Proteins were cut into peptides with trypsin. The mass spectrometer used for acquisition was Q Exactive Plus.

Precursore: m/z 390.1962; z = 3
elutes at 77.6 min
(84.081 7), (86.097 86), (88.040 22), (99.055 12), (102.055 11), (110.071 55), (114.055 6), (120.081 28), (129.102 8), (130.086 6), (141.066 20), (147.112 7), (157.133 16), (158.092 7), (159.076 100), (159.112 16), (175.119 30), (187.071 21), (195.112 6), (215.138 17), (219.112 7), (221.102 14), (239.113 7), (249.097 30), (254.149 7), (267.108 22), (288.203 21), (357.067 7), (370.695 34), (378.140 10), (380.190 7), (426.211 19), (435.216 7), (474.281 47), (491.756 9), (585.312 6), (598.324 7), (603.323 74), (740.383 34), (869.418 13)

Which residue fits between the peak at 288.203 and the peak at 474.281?
The spacing of 186.078 matches tryptophan (W), whose residue mass is 186.079.

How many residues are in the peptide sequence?
Residue count: 9.

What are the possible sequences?
DALEHEWIR
Posterior probability: 0.99

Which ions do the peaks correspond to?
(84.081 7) [unknown], (86.097 86) [immonium L/I], (88.040 22) [a1], (99.055 12) [unknown], (102.055 11) [immonium E], (110.071 55) [immonium H], (114.055 6) [unknown], (120.081 28) [unknown], (129.102 8) [unknown], (130.086 6) [unknown], (141.066 20) [unknown], (147.112 7) [unknown], (157.133 16) [unknown], (158.092 7) [y1-NH3], (159.076 100) [a2], (159.112 16) [unknown], (175.119 30) [y1], (187.071 21) [b2], (195.112 6) [unknown], (215.138 17) [unknown], (219.112 7) [unknown], (221.102 14) [unknown], (239.113 7) [internal EH-CO], (249.097 30) [internal EH-H2O], (254.149 7) [unknown], (267.108 22) [internal EH], (288.203 21) [y2], (357.067 7) [unknown], (370.695 34) [y5^2+], (378.140 10) [unknown], (380.190 7) [internal LEH], (426.211 19) [y6-H2O^2+], (435.216 7) [y6^2+], (474.281 47) [y3], (491.756 9) [y7^2+], (585.312 6) [y4-H2O], (598.324 7) [unknown], (603.323 74) [y4], (740.383 34) [y5], (869.418 13) [y6]

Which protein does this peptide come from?
Calcium-dependent protein kinase 4 (CDPK4, P62345), residues 321 to 329.